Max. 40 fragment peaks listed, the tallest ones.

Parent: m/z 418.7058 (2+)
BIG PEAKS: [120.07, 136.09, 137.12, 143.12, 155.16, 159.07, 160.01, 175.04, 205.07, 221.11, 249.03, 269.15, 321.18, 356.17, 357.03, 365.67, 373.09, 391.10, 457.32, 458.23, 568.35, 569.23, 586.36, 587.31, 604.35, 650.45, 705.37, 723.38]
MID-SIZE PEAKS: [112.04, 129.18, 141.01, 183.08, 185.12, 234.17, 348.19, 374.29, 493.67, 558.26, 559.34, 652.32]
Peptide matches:
1. MTFTSNK[Label:13C(6)15N(2)] (99%)
Elemental formula: C29[13C]6H57N7[15N]2O12S | Mass error: -2.3 ppm | Bonds covered: 6 of 6
Ion assignments: 120.07 -> Imm-F, 137.12 -> y1-H2O, 155.16 -> y1, 205.07 -> a2, 269.15 -> y2, 356.17 -> y3, 457.32 -> y4, 458.23 -> y4 iso1, 568.35 -> b5, 604.35 -> y5, 705.37 -> y6

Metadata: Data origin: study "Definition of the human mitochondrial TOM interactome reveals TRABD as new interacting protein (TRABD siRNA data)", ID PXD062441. The sample derives from Homo sapiens. Conditions of this sample: strain: HEK293 Flp-In T-REx; material: whole cell lysate; medium: SILAC DMEM high glucose with 10% dialyzed FBS; time: 72 h after siRNA transfection; silac mix: TRABD siRNA versus non-targeting siRNA. Digestion enzyme: trypsin. Instrument = Orbitrap Ascend; fragmentation = HCD. Fragments were measured at unit resolution, so match them within 0.5 m/z.